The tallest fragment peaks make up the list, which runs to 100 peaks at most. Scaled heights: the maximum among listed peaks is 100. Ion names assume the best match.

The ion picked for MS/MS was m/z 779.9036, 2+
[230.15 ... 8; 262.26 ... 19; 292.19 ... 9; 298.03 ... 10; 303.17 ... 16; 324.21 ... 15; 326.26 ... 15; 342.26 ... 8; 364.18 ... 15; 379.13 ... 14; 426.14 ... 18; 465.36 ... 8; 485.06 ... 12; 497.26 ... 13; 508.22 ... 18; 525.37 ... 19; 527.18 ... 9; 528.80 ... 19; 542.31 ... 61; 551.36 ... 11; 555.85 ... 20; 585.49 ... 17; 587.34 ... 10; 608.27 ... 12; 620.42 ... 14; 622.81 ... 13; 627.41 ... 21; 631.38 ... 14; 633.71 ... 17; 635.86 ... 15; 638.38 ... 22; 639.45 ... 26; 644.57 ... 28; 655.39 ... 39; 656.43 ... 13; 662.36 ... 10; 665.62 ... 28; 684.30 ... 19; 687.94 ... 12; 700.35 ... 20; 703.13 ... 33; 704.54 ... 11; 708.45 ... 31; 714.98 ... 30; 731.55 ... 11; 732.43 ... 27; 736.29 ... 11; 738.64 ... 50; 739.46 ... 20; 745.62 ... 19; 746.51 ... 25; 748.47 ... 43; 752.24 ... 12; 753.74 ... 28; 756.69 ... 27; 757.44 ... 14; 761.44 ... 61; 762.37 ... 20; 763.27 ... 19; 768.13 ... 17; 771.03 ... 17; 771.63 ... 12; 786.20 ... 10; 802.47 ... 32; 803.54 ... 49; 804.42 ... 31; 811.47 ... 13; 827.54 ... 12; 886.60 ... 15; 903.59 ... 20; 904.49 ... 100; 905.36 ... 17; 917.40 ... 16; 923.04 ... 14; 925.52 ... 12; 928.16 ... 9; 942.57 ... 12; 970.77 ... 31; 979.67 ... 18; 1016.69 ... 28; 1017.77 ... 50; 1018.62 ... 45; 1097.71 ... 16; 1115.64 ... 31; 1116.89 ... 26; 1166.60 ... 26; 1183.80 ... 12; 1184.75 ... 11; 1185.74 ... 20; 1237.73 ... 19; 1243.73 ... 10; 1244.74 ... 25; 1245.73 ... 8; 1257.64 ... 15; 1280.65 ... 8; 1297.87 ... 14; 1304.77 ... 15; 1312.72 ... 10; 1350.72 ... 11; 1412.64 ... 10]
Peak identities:
y8 904.49
b5 542.31
y9 1017.77
y7 803.54
b6 655.39
y7 13C 804.42
y6 732.43
b11-H2O 1166.60
y11 1244.74
b6-NH3 638.38
a6 627.41
b5-NH3 525.37
y2 262.26
prec-H2O(2+) 771.03
y8 13C 905.36
b6 13C 656.43
b8 827.54
y11 13C 1245.73
ID: ANEQVLTAEQ[+0.9840]VIDK (prob. 0.95)
Mods: deamidation on Q10
Molecular formula: C66H111N17O26
Calculated monoisotopic mass: 1557.7886 Da
Mass error: +2.6 ppm
Intensity explained: 27%
Source protein: GTP pyrophosphokinase (relA, O54408)
Taxon: Bacillus subtilis
Measured neutral mass: 1557.793 Da
Order taken from the database: A1-E3, Q4-V5, E9-I12, D13-K14

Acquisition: Sample source (organism): Bacillus subtilis subsp. subtilis str. 168. The sample: strain: 168; material: affinity pull-down eluate; extract: SDS-PAGE gel band, in-gel trypsin digest. The digesting enzyme was trypsin. Spectra were acquired by CID fragmentation. Fragment tolerance: 0.5 m/z.